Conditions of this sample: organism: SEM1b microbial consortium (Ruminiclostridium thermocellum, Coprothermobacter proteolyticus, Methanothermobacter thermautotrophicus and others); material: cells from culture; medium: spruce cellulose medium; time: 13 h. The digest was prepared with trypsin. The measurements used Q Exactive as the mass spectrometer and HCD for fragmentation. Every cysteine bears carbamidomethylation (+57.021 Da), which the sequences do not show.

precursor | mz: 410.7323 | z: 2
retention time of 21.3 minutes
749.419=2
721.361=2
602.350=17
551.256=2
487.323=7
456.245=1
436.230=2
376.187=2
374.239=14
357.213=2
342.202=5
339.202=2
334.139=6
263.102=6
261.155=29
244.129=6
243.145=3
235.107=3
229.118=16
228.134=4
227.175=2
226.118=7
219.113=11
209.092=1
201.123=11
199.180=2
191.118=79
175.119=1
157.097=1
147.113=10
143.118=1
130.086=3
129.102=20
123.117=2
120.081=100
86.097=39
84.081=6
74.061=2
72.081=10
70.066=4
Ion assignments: {"y1 +K": 147.11, "y2 +N": 261.16, "y3 +L": 374.24, "y4 +I": 487.32, "y5 +D": 602.35, "y6 +F": 749.42, "b2 +AF": 219.11, "b3 +D": 334.14, "y1-H2O": 129.10, "y1-NH3": 130.09, "y2-H2O": 243.15, "y2-NH3": 244.13, "y3-NH3": 357.21, "a2": 191.12, "internal IL-CO": 199.18, "internal DI-CO": 201.12, "internal IL": 227.18, "internal LN": 228.13, "internal DI": 229.12, "internal FD-CO": 235.11, "internal FD": 263.10, "internal DIL": 342.20, "internal FDI": 376.19, "internal DILN": 456.25, "immonium K-NH3": 84.08, "immonium L/I": 86.10, "immonium F": 120.08}
Proposed sequence: AFDILNK
How sure: 0.99
Alternative assignments: none
Mods: none | Formula: C38H61N9O11 | Calculated monoisotopic mass: 819.4491 Da | Intensity explained: 92% | Bonds covered: 6 of 6 | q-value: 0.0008 | Taxon: Acetivibrio thermocellus | Observed mass: 819.450 Da | Stretches of unproven order: none